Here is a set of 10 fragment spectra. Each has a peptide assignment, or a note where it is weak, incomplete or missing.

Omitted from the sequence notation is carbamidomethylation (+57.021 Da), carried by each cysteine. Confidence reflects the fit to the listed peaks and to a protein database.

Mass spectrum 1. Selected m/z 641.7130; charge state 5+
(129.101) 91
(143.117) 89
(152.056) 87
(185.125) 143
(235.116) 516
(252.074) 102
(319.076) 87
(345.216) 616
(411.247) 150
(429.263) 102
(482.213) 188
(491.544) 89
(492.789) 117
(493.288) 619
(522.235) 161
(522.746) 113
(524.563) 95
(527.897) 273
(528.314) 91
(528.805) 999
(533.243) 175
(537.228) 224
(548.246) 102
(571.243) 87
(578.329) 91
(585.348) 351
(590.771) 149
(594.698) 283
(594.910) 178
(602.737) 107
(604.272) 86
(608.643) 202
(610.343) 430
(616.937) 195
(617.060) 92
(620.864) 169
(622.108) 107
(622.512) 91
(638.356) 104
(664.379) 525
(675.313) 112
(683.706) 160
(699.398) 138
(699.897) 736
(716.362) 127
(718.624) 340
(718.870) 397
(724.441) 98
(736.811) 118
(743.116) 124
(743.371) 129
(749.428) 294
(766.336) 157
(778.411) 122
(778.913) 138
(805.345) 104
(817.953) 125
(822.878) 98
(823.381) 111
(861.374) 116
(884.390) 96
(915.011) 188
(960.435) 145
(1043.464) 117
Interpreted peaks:
- 528.805: y11-98^2+
- 699.897: y15-98^2+
- 493.288: y10-98^2+
- 345.216: y6^2+
- 664.379: y14-98^2+
- 235.116: b2
- 585.348: y12-98^2+
- 749.428: y16-98^2+
- 537.228: b14^3+
- 915.011: y19-98^2+
- 620.864: y13-98^2+
- 590.771: b11-98^2+
- 960.435: b9
- 185.125: y1
- 817.953: y17-98^2+
- 736.811: b13^2+
- 861.374: b8
- 622.108: parent-98^5+
- 805.345: b14^2+
- 429.263: y8-98^2+
- 491.544: b13^3+
- 319.076: int(HT[+79.9663])
Sequence: HPPEQTNGVHT[+79.9663]PPHVASALAGAVS[+79.9663]PGALR[+10.0083]R[+10.0083]
Match probability: 0.98
Elemental formula: C119[13C]12H212N36[15N]8O45P2
Protein: F-box only protein 42 (FBXO42, Q6P3S6)

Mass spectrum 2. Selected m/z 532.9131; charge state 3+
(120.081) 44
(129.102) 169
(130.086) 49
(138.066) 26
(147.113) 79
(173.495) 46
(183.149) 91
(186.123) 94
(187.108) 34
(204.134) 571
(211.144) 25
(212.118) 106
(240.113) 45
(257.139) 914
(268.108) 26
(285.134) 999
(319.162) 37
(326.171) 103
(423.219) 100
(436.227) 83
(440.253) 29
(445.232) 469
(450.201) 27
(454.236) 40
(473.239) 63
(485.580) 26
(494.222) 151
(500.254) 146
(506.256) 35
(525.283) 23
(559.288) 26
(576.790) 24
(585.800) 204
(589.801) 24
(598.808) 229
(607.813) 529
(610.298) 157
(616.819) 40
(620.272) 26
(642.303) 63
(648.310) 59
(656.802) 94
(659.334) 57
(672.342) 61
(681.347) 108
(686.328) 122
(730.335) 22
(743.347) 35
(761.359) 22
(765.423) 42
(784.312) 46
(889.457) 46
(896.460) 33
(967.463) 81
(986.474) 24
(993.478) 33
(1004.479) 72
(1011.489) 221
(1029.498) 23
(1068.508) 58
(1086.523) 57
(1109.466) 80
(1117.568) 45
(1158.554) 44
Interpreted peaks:
- 285.134: b2
- 257.139: a2
- 204.134: y2
- 607.813: y11-98^2+
- 445.232: y8-98^2+
- 129.102: y1-18
- 610.298: b5
- 494.222: y8^2+
- 500.254: parent-98^3+
- 681.347: y12-98^2+
- 326.171: int(PLD)
- 656.802: y11^2+
- 186.123: y2-18
- 183.149: int(PL-28)
- 147.113: y1
- 1004.479: y9-98
- 473.239: int(FPLD)
- 648.310: b11-98^2+
- 130.086: y1-17
- 889.457: y8-98
- 1117.568: y10-98
- 120.081: imm(F)
- 319.162: y3
- 187.108: y2-17
- 450.201: y4
- 620.272: y6-98
- 559.288: y10-98^2+
- 211.144: int(PL)
- 525.283: b9-98^2+
- 730.335: y12^2+
Sequence: HFPLDLRTS[+79.9663]MDGK
Match probability: 0.80
Alternatives: HFPLDLRT[+79.9663]SMDGK [0.20]
Positional isomers that this scan does not fully resolve.
Protein: AMP deaminase 2 (AMPD2, Q01433)

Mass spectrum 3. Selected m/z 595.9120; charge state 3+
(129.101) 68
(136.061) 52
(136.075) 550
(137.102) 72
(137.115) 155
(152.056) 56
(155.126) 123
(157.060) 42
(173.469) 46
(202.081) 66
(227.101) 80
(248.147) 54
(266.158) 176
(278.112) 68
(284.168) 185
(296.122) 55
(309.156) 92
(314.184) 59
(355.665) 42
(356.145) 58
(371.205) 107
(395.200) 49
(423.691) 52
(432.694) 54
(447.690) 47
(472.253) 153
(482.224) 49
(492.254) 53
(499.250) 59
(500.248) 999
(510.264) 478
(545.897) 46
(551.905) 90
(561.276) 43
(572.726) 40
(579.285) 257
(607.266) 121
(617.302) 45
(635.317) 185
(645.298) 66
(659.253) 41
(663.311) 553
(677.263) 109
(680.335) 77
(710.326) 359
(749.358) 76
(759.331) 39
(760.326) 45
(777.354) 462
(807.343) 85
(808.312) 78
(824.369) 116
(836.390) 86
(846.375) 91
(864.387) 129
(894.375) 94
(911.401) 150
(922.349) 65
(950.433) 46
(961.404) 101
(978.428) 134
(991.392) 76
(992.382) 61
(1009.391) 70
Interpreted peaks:
- 500.248: b4
- 663.311: b5
- 136.075: imm(Y)
- 510.264: y4
- 777.354: b6
- 710.326: y6-98
- 579.285: y5-98
- 284.168: y2
- 635.317: a5
- 266.158: y2-18
- 137.115: y1-18
- 472.253: a4
- 911.401: y8-98
- 978.428: b8
- 864.387: b7
- 155.126: y1
- 824.369: y7-98
- 677.263: y5
- 371.205: b3
- 961.404: b8-17
- 846.375: b7-18
- 836.390: a7
- 227.101: int(PE)
- 749.358: a6
- 278.112: int(YN)
- 202.081: int(NS)
- 645.298: b5-18
- 922.349: y7
- 314.184: b2
- 356.145: int(PEE)
- 432.694: b7^2+
- 492.254: y4-18
- 423.691: b7-18^2+
- 395.200: y3-18
- 950.433: a8
- 760.326: b6-17
- 355.665: y6-98^2+
- 659.253: y5-18
Sequence: R[+10.0083]FGEYNSNMS[+79.9663]PEEK[+8.0142]
Match probability: 0.99
Elemental formula: C59[13C]12H107N14[15N]6O29PS
Protein: Nucleolar protein 14 (NOP14, P78316)

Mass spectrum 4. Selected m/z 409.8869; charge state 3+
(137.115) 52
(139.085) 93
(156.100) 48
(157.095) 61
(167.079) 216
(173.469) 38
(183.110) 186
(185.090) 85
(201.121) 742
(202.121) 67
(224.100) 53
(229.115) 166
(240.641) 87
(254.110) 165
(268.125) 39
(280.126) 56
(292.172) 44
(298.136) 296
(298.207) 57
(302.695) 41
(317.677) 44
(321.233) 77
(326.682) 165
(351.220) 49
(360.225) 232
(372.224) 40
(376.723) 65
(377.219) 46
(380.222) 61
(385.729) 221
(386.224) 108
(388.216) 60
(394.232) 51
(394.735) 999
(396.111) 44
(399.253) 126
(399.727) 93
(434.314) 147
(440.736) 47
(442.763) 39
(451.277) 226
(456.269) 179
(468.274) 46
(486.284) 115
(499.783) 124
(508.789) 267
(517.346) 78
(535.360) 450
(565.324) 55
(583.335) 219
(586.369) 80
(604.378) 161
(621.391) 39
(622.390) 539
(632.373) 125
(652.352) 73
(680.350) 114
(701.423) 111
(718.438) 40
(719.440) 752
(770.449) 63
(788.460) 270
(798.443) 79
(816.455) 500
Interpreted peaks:
- 394.735: y7-98^2+
- 719.440: y6
- 201.121: a2
- 622.390: y5
- 535.360: y4
- 788.460: y7-98
- 508.789: y9-98^2+
- 360.225: y6^2+
- 451.277: y8-98^2+
- 167.079: int(PS-18)
- 229.115: b2
- 604.378: y5-18
- 434.314: y3
- 185.090: int(PS)
- 517.346: y4-18
- 321.233: y2
- 202.121: a2 isotope
- 157.095: int(PS-28)
- 565.324: int(PSTLR[+10.0083])
- 137.115: y1-18
- 351.220: y6-18^2+
- 377.219: parent-98^3+
- 468.274: int(STLR[+10.0083])
- 396.111: int(DIS[+79.9663])
- 302.695: y5-18^2+
Sequence: IDIS[+79.9663]PSTLR[+10.0083]K[+8.0142]
Match probability: 0.99
Elemental formula: C37[13C]12H89N8[15N]6O19P
Protein: Bcl-2-associated transcription factor 1 (BCLAF1, Q9NYF8)

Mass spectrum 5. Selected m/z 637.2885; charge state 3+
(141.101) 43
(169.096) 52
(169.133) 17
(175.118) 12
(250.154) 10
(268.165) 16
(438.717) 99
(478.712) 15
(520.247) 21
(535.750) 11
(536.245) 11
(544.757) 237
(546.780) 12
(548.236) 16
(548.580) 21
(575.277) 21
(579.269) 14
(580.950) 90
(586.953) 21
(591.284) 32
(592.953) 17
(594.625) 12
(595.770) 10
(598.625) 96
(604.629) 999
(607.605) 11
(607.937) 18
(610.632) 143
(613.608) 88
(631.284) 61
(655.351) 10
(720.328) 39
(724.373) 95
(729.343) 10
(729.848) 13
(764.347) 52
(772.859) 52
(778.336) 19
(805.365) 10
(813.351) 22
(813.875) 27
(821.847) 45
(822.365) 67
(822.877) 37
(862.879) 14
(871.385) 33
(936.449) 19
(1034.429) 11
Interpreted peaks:
- 604.629: parent-98^3+
- 544.757: y11^2+
- 438.717: y9^2+
- 724.373: b8-98
- 613.608: y18^3+
- 631.284: parent-18^3+
- 169.096: b2
- 772.859: y16-98^2+
- 821.847: y16^2+
- 141.101: a2
- 720.328: y8
- 871.385: y17^2+
- 591.284: y7
- 520.247: y6
- 548.580: y16^3+ isotope
- 778.336: y15^2+
- 936.449: b10-98
- 548.236: y16^3+
- 268.165: b3
- 579.269: y12-98^2+
- 862.879: y17-17^2+
- 729.848: y15-98^2+ isotope
- 175.118: y1
- 546.780: b11-98^2+
- 1034.429: b10
- 535.750: y11-18^2+
- 536.245: y11-17^2+
- 250.154: b3-18
- 729.343: y15-98^2+
- 595.770: b11^2+
- 655.351: b7
Sequence: APVSGSRS[+79.9663]PDREASGSGGR
Match probability: 0.99
Elemental formula: C71H121N28O32P
Protein: NF-kappa-B-activating protein (NKAP, Q8N5F7)

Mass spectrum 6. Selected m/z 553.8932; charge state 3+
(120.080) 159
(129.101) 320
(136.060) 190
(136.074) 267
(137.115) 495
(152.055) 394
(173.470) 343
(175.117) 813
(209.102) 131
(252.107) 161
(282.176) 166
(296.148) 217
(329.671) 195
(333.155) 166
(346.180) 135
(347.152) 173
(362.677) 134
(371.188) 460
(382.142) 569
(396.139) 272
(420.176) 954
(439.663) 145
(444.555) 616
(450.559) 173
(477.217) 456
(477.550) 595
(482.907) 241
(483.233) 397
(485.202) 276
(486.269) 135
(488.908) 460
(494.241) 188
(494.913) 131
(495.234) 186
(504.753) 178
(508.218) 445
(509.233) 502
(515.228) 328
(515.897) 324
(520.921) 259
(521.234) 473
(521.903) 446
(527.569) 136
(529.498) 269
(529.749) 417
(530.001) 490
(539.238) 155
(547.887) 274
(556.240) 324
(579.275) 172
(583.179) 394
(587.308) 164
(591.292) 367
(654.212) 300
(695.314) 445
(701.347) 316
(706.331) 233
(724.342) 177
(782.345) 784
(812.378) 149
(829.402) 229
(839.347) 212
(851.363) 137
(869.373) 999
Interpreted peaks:
- 869.373: y7
- 175.117: y1
- 782.345: y6
- 509.233: y4
- 521.234: parent-98^3+
- 695.314: y5
- 583.179: b5
- 556.240: b6-98
- 654.212: b6
- 485.202: b5-98
- 547.887: parent-18^3+
- 396.139: b7^2+
- 136.074: imm(Y)
- 347.152: b7-98^2+
- 539.238: y9^2+
- 851.363: y7-18
- 346.180: y3
Sequence: GRS[+79.9663]SDAHSSWYNGR
Match probability: 0.60
Alternatives: GRSS[+79.9663]DAHSSWYNGR [0.35]
Positional isomers that this scan does not fully resolve.
Protein: RNA-binding motif protein, X-linked 2 (RBMX2, Q9Y388)

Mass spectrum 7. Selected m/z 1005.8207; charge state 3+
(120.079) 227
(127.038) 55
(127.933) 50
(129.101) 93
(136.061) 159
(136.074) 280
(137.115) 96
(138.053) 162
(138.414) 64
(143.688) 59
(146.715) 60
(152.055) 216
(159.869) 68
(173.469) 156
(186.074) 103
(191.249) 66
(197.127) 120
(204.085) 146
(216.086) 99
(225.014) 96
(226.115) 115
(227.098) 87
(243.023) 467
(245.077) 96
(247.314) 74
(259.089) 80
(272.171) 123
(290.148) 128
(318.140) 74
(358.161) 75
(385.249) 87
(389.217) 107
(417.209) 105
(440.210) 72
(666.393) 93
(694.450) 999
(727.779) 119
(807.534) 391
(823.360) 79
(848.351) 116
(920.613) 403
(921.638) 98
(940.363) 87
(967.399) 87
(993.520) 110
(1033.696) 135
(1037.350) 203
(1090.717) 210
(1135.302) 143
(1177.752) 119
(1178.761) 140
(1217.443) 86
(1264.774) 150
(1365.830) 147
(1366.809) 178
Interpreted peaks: none
Sequence: no reliable match

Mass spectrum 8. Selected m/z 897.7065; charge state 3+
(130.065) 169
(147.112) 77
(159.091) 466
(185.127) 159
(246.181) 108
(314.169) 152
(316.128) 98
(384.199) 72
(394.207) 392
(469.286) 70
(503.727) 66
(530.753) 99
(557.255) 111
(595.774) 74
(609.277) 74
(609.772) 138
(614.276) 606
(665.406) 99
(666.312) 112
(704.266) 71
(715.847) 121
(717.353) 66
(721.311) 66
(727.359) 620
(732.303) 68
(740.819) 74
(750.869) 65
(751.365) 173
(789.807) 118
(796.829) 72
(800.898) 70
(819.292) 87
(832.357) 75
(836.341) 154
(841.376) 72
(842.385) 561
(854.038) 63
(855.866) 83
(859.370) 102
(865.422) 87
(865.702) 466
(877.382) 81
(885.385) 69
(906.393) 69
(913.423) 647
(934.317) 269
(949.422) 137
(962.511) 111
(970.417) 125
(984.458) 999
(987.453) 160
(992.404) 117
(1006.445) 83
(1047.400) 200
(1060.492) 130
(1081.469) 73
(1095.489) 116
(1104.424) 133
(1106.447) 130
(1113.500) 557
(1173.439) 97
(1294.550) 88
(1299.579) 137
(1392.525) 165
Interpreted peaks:
- 984.458: y9
- 913.423: y8
- 727.359: y6
- 614.276: y5
- 842.385: y7
- 1113.500: y10
- 159.091: imm(W)
- 394.207: b4-98
- 934.317: b8
- 1047.400: b9
- 1392.525: b13
- 185.127: y1
- 836.341: b8-98
- 314.169: y2
- 949.422: b9-98
- 1299.579: y11
- 1104.424: b10
- 789.807: b14^2+
- 1095.489: y10-18
- 557.255: y4
- 316.128: int(WE)
- 1173.439: b11-18
- 1294.550: b13-98
- 819.292: b7
- 1006.445: b10-98
- 740.819: b14-98^2+
- 704.266: b6
- 721.311: b7-98
- 503.727: b10-98^2+
Sequence: R[+10.0083]SAS[+79.9663]PDDDLGSSNWEAADLGNEER[+10.0083]
Match probability: 0.80
Alternatives: R[+10.0083]S[+79.9663]ASPDDDLGSSNWEAADLGNEER[+10.0083] [0.15]
Positional isomers that this scan does not fully resolve.
Protein: Small acidic protein (SMAP, O00193)

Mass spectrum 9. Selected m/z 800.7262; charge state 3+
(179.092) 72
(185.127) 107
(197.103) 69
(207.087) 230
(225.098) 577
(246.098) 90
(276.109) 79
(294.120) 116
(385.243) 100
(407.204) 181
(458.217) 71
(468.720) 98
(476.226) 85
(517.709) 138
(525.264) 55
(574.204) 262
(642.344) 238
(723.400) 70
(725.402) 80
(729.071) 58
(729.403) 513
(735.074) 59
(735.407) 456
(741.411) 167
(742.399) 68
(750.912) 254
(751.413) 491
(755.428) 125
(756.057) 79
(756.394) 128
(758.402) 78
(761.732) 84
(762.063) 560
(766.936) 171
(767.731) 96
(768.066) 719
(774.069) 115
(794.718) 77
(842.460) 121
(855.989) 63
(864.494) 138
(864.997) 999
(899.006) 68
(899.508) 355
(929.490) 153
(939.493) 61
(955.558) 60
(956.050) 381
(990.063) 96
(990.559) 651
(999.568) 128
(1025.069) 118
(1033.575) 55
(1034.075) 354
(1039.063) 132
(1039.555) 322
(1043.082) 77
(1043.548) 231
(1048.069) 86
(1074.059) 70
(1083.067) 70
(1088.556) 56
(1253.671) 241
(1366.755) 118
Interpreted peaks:
- 864.997: y16^2+
- 768.066: parent-98^3+
- 225.098: b2
- 956.050: y18-98^2+
- 899.508: y17-98^2+
- 1039.555: y19-98^2+
- 574.204: b5-98
- 1253.671: y12
- 642.344: y6
- 207.087: b2-18
- 407.204: b4-98
- 766.936: y14^2+
- 929.490: y9
- 517.709: b8^2+
- 755.428: y7
- 842.460: y8
- 1366.755: y13
- 294.120: b3-98
- 185.127: y1
- 385.243: y3
- 468.720: b8-98^2+
- 794.718: parent-18^3+
- 1083.067: y20-98^2+
- 197.103: a2
- 855.989: y16-18^2+
- 939.493: y17-18^2+
- 525.264: b9-98^2+
Sequence: HSS[+79.9663]IS[+79.9663]PVR[+10.0083]LPLNSSLGAELSR[+10.0083]
Match probability: 0.95
Elemental formula: C83[13C]12H164N22[15N]8O37P2
Protein: Cyclin-dependent kinase 12 (CDK12, Q9NYV4)

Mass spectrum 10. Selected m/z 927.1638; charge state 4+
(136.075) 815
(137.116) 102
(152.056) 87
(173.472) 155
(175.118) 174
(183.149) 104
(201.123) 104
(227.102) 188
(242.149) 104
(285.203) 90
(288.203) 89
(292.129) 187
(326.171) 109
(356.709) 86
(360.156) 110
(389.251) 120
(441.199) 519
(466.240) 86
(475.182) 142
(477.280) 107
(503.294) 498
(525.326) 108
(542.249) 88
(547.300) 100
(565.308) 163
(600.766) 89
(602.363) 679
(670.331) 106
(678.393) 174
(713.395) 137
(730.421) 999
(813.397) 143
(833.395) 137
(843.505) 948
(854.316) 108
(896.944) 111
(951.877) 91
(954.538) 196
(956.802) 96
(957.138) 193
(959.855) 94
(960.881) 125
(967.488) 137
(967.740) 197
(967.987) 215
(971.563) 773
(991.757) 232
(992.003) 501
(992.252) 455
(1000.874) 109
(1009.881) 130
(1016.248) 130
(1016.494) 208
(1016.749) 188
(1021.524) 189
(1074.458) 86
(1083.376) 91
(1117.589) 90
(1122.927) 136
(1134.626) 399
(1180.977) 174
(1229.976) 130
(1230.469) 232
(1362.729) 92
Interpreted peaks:
- 730.421: y6
- 843.505: y7
- 136.075: imm(Y)
- 971.563: y8
- 602.363: y5
- 441.199: int(PEVD)
- 503.294: y4
- 1134.626: y9
- 1230.469: b22^2+ isotope
- 954.538: y8-17
- 227.102: int(PE)
- 292.129: int(YQ)
- 1180.977: b22-98^2+
- 175.118: y1
- 713.395: y6-17
- 1122.927: b20^2+
- 1009.881: b18^2+
- 1229.976: b22^2+
- 960.881: b18-98^2+
- 389.251: y3
- 1000.874: b18-18^2+
- 326.171: int(PEV)
- 477.280: y8-18^2+
- 242.149: int(QL)
- 1362.729: y11
- 1083.376: b10
- 285.203: b2
- 288.203: y2
- 356.709: y6-18^2+
Sequence: RKGS[+79.9663]DDDGGDS[+79.9663]PVQDIDTPEVDLYQLQVNTLR
Match probability: 0.90
Alternatives: RKGSDDDGGDS[+79.9663]PVQDIDT[+79.9663]PEVDLYQLQVNTLR [0.05]
Positional isomers that this scan does not fully resolve.
Elemental formula: C148H239N43O64P2
Protein: Histone deacetylase complex subunit SAP30 (SAP30, O75446)

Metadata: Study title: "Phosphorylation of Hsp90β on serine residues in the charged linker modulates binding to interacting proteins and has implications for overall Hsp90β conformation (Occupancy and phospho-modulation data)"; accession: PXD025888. The sample was taken from Homo sapiens. The instrument used was Orbitrap Fusion.